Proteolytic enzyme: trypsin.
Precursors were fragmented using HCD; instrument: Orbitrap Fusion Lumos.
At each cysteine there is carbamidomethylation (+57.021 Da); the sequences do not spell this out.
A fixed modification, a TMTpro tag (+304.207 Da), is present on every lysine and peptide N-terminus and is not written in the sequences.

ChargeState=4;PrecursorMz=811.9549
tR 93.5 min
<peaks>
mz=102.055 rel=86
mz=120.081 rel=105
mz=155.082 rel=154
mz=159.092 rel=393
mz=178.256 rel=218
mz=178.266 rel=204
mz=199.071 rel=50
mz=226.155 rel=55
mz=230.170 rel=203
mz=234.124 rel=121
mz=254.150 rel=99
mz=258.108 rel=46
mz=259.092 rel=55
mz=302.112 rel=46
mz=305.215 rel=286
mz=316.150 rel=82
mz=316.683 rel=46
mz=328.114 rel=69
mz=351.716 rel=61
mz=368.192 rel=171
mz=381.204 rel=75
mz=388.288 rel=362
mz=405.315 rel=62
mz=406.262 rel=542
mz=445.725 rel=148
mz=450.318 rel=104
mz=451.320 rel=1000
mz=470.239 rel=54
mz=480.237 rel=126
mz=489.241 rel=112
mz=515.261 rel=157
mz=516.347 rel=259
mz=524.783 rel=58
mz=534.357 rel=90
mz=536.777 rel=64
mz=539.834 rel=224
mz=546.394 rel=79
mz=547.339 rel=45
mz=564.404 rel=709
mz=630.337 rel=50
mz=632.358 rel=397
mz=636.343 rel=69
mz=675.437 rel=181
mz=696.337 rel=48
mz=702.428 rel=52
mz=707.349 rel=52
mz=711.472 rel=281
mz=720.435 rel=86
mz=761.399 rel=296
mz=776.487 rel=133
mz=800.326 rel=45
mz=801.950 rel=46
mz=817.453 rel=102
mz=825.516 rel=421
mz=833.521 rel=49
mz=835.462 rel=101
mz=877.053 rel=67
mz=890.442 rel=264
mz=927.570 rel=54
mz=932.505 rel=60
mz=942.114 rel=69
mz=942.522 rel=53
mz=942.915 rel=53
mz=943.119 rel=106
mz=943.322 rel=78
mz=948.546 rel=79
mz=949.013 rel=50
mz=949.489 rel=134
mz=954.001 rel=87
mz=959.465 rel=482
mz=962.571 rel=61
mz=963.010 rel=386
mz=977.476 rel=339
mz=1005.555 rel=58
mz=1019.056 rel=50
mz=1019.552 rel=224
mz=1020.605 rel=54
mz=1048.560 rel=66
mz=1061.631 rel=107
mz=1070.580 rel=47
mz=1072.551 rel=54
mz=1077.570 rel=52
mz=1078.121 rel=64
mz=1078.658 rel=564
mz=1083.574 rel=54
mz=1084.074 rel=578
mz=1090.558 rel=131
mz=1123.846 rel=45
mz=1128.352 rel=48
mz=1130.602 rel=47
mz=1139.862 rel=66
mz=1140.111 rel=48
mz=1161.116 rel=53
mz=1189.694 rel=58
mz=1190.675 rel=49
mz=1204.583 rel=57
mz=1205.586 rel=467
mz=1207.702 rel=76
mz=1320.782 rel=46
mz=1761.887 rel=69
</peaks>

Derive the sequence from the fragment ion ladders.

The precursor m/z of 811.9549 at charge 4+ translates to a neutral mass of 3243.790 Da.

y-ion series, C-terminus onward, starting at 19.018 (water plus a proton):
y1 451.320: +432.302 = K(+304.21)
y2 564.404: +113.084 = L/I
y3 711.472: +147.068 = F
y4 825.516: +114.044 = N
y? 1078.658: +253.142 = a gap that fits P + R (order open)
y? 1207.702: +129.044 = E
y? 1320.782: +113.080 = L/I
Gap from the last y ion to MH+: 1924.02 = an unresolved gap

b ladder (N-terminus first), start = proton (1.007):
b1 406.262: +405.255 = T with the terminal +304.21
b3 632.358: +226.096 = a gap that fits E + P (order open)
b4 761.399: +129.041 = E
b5 890.442: +129.043 = E
b6 977.476: +87.034 = S
b7 1090.558: +113.082 = L/I
b8 1205.586: +115.028 = D

Across the two ladders, b 1205.586 to the complement of y 1320.782: 719.44 = an unresolved gap

Combined: T(226.096 Da)EESLD(719.44 Da)LE(253.142 Da)NFLK. These steps give only the mass of each gap. Read L as L or I.

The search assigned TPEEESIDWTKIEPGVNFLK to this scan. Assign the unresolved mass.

226.096 Da is PE, whose residues add up to 226.095.
719.44 Da is WTK(tmtpro), whose residues add up to 719.429.
253.142 Da is PGV, whose residues add up to 253.143.
Peptide mass: 3243.785 Da (calculated).

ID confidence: 99%
What each peak is: 451.32 is y1 | 564.40 is y2 | 1084.07 is b13^2 | 1078.66 is y7 | 406.26 is b1 | 959.47 is b6-H2O | 1205.59 is b8 | 825.52 is y4 | 632.36 is b3 | 159.09 is Imm-W | 963.01 is b11^2 | 977.48 is b6 | 761.40 is b4 | 305.22 is cleaved tag | 711.47 is y3 | 890.44 is b5 | 516.35 is internal-TK-H2O | 539.83 is y7^2 | 1019.55 is b12^2 | 675.44 is internal-KIE | 368.19 is internal-PGVN | 515.26 is internal-PGVNF | 155.08 is internal-PG | 776.49 is internal-TKIE | 1090.56 is b7 | 1061.63 is y7-NH3 | 120.08 is Imm-F | 835.46 is internal-DWTK | 254.15 is internal-PGV | 534.36 is internal-TK | 954.00 is b11-H2O^2 | 720.44 is internal-WTK | 102.06 is Imm-E | 316.15 is internal-SID | 546.39 is y2-H2O | 1207.70 is y8 | 877.05 is y10^2 | 1078.12 is y13^2 | 1189.69 is y8-H2O | 259.09 is internal-EE | 927.57 is y11^2 | 1072.55 is b7-H2O | 1020.61 is y12^2 | 1161.12 is b15^2 | 702.43 is internal-WTK-H2O | 833.52 is internal-WTKI | 1190.68 is y8-NH3 | 302.11 is internal-DW | 1320.78 is y9